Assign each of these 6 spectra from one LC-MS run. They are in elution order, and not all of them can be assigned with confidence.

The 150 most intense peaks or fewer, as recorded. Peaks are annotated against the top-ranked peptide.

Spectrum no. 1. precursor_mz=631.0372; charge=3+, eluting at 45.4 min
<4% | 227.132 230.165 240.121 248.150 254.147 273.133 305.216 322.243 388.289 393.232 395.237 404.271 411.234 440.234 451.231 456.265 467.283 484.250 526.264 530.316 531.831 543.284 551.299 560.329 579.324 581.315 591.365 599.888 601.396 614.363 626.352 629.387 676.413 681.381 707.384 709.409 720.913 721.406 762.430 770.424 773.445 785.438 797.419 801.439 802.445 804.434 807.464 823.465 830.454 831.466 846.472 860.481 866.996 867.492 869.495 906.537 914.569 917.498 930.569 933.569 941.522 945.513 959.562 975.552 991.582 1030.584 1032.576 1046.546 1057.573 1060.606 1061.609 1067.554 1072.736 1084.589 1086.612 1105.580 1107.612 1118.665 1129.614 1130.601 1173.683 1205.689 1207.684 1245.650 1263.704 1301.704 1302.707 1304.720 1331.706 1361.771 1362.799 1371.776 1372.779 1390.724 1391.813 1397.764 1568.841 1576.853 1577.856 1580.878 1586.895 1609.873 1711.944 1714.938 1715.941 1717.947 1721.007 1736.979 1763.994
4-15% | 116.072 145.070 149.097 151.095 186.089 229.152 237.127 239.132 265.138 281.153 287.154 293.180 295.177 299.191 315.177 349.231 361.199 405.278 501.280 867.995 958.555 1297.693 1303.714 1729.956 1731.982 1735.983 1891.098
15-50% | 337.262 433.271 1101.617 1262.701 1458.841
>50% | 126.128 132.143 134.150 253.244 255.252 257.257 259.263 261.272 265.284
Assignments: [(501.280, "y4"), (933.569, "y5"), (467.283, "y5(2+)"), (1118.665, "y7"), (1205.689, "y8"), (1262.701, "y9"), (1361.771, "y10"), (681.381, "y10(2+)"), (1458.841, "y11"), (433.271, "b1"), (530.316, "b2"), (629.387, "b3"), (773.445, "b5"), (830.454, "b6"), (484.250, "y4-17"), (1101.617, "y7-17"), (720.913, "y11-18(2+)"), (721.406, "y11-17(2+)"), (405.278, "a1"), (601.396, "a3"), (1891.098, "parent"), (126.128, "reporter ion"), (132.143, "reporter ion"), (134.150, "reporter ion"), (1263.704, "y9 iso1")]
Best candidate: [+304.2071]-QPVGSGQK[+304.2071]PQTR
Estimated confidence: 90%
Modified residues: a TMTpro tag on the N-terminus and a TMTpro tag on K8
Bond coverage: 8 of 11

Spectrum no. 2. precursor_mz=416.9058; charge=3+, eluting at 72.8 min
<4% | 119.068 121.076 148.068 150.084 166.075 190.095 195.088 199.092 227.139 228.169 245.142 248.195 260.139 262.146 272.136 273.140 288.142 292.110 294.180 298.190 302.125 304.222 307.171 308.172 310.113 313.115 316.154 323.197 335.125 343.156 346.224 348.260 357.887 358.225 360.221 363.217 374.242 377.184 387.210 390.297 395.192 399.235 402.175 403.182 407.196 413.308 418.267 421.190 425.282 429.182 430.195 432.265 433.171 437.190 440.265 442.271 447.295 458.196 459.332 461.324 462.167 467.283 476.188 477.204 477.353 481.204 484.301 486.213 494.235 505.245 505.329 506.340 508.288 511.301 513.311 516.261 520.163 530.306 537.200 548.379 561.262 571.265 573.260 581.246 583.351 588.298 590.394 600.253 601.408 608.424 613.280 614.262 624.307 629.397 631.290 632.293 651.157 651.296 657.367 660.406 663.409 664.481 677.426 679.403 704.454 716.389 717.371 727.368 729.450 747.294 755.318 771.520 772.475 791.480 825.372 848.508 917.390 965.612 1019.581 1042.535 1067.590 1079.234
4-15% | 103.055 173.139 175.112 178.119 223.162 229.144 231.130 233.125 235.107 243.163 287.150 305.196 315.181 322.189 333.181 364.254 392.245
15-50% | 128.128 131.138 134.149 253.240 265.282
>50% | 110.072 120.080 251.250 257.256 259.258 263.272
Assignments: [(322.189, "y2"), (494.235, "y4"), (631.290, "y5"), (316.154, "y5(2+)"), (392.245, "b1"), (505.329, "b2"), (477.204, "y4-17"), (613.280, "y5-18"), (614.262, "y5-17"), (364.254, "a1"), (308.172, "int LHG"), (310.113, "int HGD"), (110.072, "imm H"), (120.080, "imm F"), (128.128, "reporter ion"), (131.138, "reporter ion"), (134.149, "reporter ion"), (632.293, "y5 iso1")]
Best candidate: [+304.2071]-SLLHGDFR
Estimated confidence: 90%
Modified residues: a TMTpro tag on the N-terminus
Bond coverage: 5 of 7

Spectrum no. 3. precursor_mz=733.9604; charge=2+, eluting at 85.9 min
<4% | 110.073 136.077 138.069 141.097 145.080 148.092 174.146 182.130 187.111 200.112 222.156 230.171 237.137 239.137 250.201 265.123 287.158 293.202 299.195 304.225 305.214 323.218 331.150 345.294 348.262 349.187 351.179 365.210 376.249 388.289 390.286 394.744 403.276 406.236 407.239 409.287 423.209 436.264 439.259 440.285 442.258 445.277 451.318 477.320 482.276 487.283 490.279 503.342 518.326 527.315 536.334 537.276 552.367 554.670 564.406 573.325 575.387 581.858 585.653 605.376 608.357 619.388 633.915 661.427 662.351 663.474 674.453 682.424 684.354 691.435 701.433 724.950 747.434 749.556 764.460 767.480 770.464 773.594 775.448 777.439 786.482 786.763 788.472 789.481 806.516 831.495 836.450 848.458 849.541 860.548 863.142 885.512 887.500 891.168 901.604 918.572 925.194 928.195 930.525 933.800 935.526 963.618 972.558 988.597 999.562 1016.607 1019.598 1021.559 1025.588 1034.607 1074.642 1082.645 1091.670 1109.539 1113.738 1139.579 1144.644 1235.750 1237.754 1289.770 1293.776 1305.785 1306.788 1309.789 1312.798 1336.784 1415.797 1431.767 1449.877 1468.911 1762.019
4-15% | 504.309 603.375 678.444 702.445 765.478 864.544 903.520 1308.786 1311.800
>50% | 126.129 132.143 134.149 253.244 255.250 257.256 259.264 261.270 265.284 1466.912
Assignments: [(451.318, "y1"), (564.406, "y2"), (678.444, "y3"), (765.478, "y4"), (864.544, "y5"), (963.618, "y6"), (1091.670, "y7"), (376.249, "b1"), (504.309, "b2"), (603.375, "b3"), (702.445, "b4"), (789.481, "b5"), (903.520, "b6"), (1016.607, "b7"), (661.427, "y3-17"), (1074.642, "y7-17"), (487.283, "b2-17"), (885.512, "b6-18"), (575.387, "a3"), (674.453, "a4"), (724.950, "parent-18(2+)"), (1466.912, "parent"), (305.214, "intact tag"), (126.129, "reporter ion"), (132.143, "reporter ion"), (134.149, "reporter ion")]
Best candidate: [+304.2071]-AQVVSNLK[+304.2071]
Estimated confidence: 90%
Modified residues: a TMTpro tag on the N-terminus and a TMTpro tag on K8
Bond coverage: 7 of 7
Organism: Cricetulus griseus

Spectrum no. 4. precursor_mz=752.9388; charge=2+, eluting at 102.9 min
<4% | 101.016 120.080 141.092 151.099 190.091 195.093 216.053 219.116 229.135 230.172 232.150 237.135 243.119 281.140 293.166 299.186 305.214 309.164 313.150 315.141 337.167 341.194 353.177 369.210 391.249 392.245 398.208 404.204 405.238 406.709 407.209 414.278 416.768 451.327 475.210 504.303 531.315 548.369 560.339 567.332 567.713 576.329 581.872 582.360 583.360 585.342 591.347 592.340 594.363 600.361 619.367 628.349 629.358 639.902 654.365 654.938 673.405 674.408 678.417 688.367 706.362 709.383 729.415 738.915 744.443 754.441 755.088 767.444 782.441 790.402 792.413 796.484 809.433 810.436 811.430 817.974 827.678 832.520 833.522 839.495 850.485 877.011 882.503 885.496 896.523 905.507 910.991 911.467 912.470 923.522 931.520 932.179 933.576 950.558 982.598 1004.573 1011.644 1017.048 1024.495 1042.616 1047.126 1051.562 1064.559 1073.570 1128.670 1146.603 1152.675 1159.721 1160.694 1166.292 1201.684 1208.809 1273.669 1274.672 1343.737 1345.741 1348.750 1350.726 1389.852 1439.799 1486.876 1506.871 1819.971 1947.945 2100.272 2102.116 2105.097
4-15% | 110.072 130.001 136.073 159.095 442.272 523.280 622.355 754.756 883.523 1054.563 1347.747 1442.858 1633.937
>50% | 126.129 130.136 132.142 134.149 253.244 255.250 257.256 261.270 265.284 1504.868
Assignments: [(451.327, "y1"), (582.360, "y2"), (796.484, "y4"), (883.523, "y5"), (442.272, "y5(2+)"), (982.598, "y6"), (392.245, "b1"), (523.280, "b2"), (622.355, "b3"), (709.383, "b4"), (923.522, "b6"), (1054.563, "b7"), (678.417, "y3-17"), (792.413, "b5-18"), (905.507, "b6-18"), (594.363, "a3"), (1504.868, "parent"), (305.214, "intact tag"), (126.129, "reporter ion"), (130.136, "reporter ion"), (132.142, "reporter ion"), (134.149, "reporter ion"), (583.360, "y2 iso1")]
Best candidate: [+304.2071]-SMVSTIMK[+304.2071]
Estimated confidence: 90%
Modified residues: a TMTpro tag on the N-terminus and a TMTpro tag on K8
Bond coverage: 6 of 7

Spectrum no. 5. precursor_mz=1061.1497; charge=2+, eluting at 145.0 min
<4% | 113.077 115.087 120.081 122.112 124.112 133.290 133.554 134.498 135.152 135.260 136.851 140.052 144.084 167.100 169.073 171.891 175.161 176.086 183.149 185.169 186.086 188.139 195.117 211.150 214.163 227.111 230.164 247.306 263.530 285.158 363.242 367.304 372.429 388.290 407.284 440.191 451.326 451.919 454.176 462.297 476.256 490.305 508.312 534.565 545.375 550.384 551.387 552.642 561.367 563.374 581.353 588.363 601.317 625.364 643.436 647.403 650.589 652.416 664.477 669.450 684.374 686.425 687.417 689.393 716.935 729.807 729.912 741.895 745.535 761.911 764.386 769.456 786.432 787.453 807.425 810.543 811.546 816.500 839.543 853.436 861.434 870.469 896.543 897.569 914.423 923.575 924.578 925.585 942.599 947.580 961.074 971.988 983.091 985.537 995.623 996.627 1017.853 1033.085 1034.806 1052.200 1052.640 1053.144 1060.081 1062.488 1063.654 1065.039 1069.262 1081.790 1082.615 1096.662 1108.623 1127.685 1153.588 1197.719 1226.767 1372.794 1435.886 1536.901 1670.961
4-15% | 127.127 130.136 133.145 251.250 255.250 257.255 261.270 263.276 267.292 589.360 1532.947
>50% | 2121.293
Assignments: [(451.326, "y1"), (550.384, "y2"), (810.543, "y4"), (1435.886, "y10"), (1532.947, "y11"), (816.500, "y12(2+)"), (589.360, "b3"), (686.425, "b4"), (896.543, "b6"), (995.623, "b7"), (1096.662, "b8"), (1197.719, "b9"), (1670.961, "b13"), (462.297, "a2"), (561.367, "a3"), (1052.640, "parent-17(2+)"), (2121.293, "parent"), (120.081, "imm F"), (127.127, "reporter ion"), (130.136, "reporter ion"), (133.145, "reporter ion"), (135.152, "reporter ion"), (551.387, "y2 iso1"), (811.546, "y4 iso1"), (996.627, "b7 iso1"), (1053.144, "parent-17(2+) iso1")]
Best candidate: [+304.2071]-GQVPPLVTTNFLVK[+304.2071]
Estimated confidence: 60%

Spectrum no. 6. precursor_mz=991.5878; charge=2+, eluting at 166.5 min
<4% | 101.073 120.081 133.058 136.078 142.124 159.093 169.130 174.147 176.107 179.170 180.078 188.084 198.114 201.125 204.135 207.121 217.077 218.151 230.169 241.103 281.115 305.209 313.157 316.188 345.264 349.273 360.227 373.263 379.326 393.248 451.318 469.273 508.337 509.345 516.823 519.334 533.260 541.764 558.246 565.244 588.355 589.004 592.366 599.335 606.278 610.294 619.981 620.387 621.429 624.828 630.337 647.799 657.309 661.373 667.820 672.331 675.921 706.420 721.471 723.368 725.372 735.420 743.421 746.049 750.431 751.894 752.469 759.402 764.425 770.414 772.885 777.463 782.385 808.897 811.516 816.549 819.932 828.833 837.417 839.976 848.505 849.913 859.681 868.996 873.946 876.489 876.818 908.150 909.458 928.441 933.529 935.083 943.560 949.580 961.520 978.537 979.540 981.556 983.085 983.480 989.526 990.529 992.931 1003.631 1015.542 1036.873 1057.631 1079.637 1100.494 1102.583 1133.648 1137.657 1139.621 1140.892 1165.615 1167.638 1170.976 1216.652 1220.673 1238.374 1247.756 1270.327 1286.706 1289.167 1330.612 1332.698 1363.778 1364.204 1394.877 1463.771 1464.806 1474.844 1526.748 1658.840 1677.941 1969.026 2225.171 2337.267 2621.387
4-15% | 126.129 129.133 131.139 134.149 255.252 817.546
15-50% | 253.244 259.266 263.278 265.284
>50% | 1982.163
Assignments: [(451.318, "y1"), (508.337, "y2"), (621.429, "y3"), (817.546, "y5"), (1003.631, "y6"), (1247.756, "y8"), (620.387, "b3"), (735.420, "b4"), (848.505, "b5"), (979.540, "b6"), (1165.615, "b7"), (1474.844, "b10"), (961.520, "b6-18"), (983.085, "parent-17(2+)"), (1982.163, "parent"), (159.093, "imm W"), (126.129, "reporter ion"), (129.133, "reporter ion"), (131.139, "reporter ion"), (134.149, "reporter ion"), (509.345, "y2 iso1")]
Best candidate: [+304.2071]-TLTDIMWPVIGK[+304.2071]
Estimated confidence: 90%
Modified residues: a TMTpro tag on the N-terminus and a TMTpro tag on K12
Bond coverage: 8 of 11
Organism: Cricetulus griseus

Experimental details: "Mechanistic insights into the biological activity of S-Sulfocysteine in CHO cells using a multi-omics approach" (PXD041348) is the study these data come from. The sample material stems from Cricetulus griseus. Recorded for this sample: run type: fraction series; strain: CHO-K1 GS; material: cells; extract: tryptic peptides, high pH reversed-phase fraction; fraction: fraction 4. Digestion enzyme: trypsin. The spectra were recorded on timsTOF Pro.